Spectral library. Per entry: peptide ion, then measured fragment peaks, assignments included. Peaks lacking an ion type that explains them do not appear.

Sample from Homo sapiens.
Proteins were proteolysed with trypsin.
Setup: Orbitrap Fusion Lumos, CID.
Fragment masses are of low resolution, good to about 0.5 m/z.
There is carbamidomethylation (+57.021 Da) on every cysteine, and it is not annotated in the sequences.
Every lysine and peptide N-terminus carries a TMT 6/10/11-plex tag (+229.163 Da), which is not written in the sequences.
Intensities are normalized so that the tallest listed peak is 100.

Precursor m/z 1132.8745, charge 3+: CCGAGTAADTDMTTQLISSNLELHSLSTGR
(620.50 49) "y6"
(621.50 13) "y6 iso1"
(678.34 21) "b4"
(757.45 62) "y7"
(758.48 23) "y7 iso1"
(870.56 46) "y8"
(871.52 23) "y8 iso1"
(907.45 42) "b7"
(942.55 45) "b16²⁺"
(978.52 37) "b8"
(979.45 17) "b8 iso1"
(999.55 44) "y9"
(1000.62 32) "y9 iso1"
(1093.52 44) "b9"
(1094.54 21) "b9 iso1"
(1112.61 45) "y10"
(1113.67 22) "y10 iso1"
(1152.95 19) "y21²⁺"
(1226.65 19) "y11"
(1309.69 30) "b11"
(1313.75 39) "y12"
(1314.77 32) "y12 iso1"
(1383.78 11) "y13-NH3"
(1400.78 100) "y13"
(1401.82 89) "y13 iso1"
(1440.62 31) "b12"
(1513.83 50) "y14"
(1514.93 58) "y14 iso1"
(1626.94 21) "y15"
(1770.76 20) "b15"
Probability: 99%